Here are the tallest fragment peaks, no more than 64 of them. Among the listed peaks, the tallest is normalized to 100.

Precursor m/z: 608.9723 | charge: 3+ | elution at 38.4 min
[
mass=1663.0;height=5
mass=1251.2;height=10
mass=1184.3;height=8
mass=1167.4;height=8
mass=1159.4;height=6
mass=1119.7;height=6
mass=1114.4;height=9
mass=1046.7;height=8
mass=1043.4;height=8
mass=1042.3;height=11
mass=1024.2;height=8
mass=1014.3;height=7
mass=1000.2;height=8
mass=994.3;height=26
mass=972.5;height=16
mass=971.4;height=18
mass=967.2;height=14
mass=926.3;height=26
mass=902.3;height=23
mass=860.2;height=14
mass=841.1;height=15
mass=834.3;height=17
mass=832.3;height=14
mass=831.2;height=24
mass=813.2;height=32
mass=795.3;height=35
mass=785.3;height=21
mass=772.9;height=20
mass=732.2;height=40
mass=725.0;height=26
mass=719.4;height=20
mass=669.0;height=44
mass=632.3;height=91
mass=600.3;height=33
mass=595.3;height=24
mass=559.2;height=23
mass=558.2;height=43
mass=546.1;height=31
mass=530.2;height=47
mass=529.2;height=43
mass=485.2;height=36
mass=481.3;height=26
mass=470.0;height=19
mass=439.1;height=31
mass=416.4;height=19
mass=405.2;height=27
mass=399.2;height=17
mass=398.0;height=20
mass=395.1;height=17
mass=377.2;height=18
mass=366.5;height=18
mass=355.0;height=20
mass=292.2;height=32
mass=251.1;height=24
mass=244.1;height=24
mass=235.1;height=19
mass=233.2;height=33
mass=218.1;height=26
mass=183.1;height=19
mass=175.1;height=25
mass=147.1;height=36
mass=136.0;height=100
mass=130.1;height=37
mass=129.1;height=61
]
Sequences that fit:
* RNTIFYQAVGEHDFK - 0.99
Modifications: none
Formula: C83H121N23O24
Explained intensity: 38%
Observed mass: 1823.895 Da
Fragment assignments: [(136.0, "imm Y"), (632.3, "b5"), (129.1, "a1 or y1-H2O"), (732.2, "y6"), (147.1, "y1"), (485.2, "b4"), (795.3, "b6"), (546.1, "y4"), (994.3, "b8"), (831.2, "y7"), (902.3, "y8"), (398.0, "b6²⁺"), (355.0, "b3-NH3"), (416.4, "y7²⁺"), (366.5, "y6²⁺"), (832.3, "y7 iso1")]

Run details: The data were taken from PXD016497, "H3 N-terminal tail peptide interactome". The specimen is from Xenopus laevis. Sample conditions: material: egg extract; extract: biotinylated H3.3 N-terminal tail peptide pull-down, streptavidin beads. Peptides were produced with trypsin as the protease. Instrument used: Orbitrap Fusion. Fragmentation used: HCD. Expect fragment mass errors of up to 0.5 m/z.